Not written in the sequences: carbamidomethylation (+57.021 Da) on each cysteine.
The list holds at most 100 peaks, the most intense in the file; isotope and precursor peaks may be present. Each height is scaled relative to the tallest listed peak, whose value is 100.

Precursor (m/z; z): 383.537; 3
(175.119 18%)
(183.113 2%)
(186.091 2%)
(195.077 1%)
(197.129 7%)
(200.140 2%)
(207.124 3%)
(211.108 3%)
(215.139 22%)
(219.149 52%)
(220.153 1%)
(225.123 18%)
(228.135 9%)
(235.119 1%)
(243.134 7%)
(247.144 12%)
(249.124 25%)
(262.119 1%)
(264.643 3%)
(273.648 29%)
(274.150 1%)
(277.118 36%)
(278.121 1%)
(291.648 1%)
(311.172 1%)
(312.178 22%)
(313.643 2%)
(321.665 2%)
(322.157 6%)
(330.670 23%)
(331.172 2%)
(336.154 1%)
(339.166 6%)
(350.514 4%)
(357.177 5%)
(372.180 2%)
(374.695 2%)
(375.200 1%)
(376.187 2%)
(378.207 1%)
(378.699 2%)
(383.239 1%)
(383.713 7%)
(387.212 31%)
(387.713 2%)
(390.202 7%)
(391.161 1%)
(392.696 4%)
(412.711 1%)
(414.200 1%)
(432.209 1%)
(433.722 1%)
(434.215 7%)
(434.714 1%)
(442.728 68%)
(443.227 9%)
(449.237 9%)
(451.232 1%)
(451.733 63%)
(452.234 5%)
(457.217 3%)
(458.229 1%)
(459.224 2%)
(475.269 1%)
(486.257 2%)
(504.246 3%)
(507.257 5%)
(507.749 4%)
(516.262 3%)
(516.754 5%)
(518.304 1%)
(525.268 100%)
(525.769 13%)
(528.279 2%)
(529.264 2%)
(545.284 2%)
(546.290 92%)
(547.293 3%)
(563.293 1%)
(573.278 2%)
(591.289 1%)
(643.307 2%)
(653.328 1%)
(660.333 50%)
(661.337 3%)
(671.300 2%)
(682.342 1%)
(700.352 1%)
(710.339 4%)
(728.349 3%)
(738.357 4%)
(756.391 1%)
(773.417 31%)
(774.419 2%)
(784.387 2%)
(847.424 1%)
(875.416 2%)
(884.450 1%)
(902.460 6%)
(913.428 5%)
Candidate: VFEINPHHR
Confidence: high
Mods: none
Elemental formula: C52H77N17O13
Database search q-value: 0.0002
Source protein: Heat shock protein 90, putative (TGME49_244560, A0A125YHZ8)
Location: 728-736
Observed mass: 1147.589 Da
Order not shown by the fragments: none
Fragment ions: y1 at 175.119 | internal IN-28 at 200.140 | internal PH-28 at 207.124 | internal EI-28 at 215.139 | a2 at 219.149 | a2 M+1 at 220.153 | y3^2+ at 225.123 | internal IN at 228.135 | internal PH at 235.119 | internal EI at 243.134 | b2 at 247.144 | internal FE-28 at 249.124 | y4^2+ at 273.648 | y4^2+ M+1 at 274.150 | internal FE at 277.118 | internal FE M+1 at 278.121 | y2 at 312.178 | y5-17^2+ at 322.157 | y5^2+ at 330.670 | y5^2+ M+1 at 331.172 | internal EIN-18 at 339.166 | y8^3+ at 350.514 | internal EIN at 357.177 | internal PHH at 372.180 | b3 at 376.187 | y6-17^2+ at 378.699 | y6^2+ at 387.212 | y6^2+ M+1 at 387.713 | internal FEI at 390.202 | y3-17 at 432.209 | y7-18^2+ at 442.728 | y7-18^2+ M+1 at 443.227 | y3 at 449.237 | y7^2+ at 451.733 | y7^2+ M+1 at 452.234 | internal FEIN at 504.246 | y8-18^2+ at 516.262 | y8-17^2+ at 516.754 | y8^2+ at 525.268 | y8^2+ M+1 at 525.769 | y4-18 at 528.279 | y4-17 at 529.264 | y4 at 546.290 | y4 M+1 at 547.293 | y5-17 at 643.307 | y5 at 660.333 | y5 M+1 at 661.337 | y6-17 at 756.391 | y6 at 773.417 | y6 M+1 at 774.419 | y7-18 at 884.450 | y7 at 902.460

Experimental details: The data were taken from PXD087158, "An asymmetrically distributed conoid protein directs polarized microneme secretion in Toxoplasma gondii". Sample source (organism): Toxoplasma gondii ME49. Recorded for this sample: extract: streptavidin enrichment of biotinylated proteins, in-gel tryptic digest. The peptides result from digestion with trypsin.